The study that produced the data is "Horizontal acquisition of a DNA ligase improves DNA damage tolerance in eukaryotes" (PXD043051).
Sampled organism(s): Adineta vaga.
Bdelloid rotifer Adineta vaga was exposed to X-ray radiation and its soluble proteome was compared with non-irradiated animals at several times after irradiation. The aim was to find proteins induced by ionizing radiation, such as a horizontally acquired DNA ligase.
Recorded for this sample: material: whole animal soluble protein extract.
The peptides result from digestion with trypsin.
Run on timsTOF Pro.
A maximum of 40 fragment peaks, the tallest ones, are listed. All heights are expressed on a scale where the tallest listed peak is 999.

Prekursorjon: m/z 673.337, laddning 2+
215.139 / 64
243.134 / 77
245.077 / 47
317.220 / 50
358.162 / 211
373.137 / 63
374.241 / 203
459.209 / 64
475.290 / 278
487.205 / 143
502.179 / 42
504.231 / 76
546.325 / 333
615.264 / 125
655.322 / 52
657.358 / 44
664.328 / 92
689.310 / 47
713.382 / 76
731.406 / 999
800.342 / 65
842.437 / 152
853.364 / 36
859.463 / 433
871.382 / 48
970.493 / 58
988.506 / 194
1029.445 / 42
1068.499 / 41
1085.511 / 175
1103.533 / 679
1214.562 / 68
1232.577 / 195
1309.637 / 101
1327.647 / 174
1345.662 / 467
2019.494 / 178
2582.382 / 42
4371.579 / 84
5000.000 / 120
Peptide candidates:
- LEDEQGQATGLGK - 99%
Formula: C55H92N16O23 | Calculated mass: 1344.6521 Da | Matched intensity: 82% | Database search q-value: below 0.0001 | Order not fixed by the main ion series: G6-Q7, L11-K13
Ions assigned: 731.41 y8+; 1103.53 y11+; 1345.66 parent+; 859.46 y9+; 546.33 y6+; 475.29 y5+; 358.16 b3+; 374.24 y4+; 1232.58 y12+; 988.51 y10+; 842.44 y9-NH3+; 487.21 b4+; 615.26 b5+; 664.33 parent-H2O++; 243.13 b2+; 1214.56 y12-H2O+; 800.34 b7+; 459.21 a4+; 215.14 a2+; 373.14 internal DEQ; 970.49 y10-H2O+; 317.22 y3+; 871.38 b8+; 245.08 internal ED; 657.36 y7-NH3+; 1029.45 b10+; 502.18 internal EDEQ; 853.36 b8-H2O+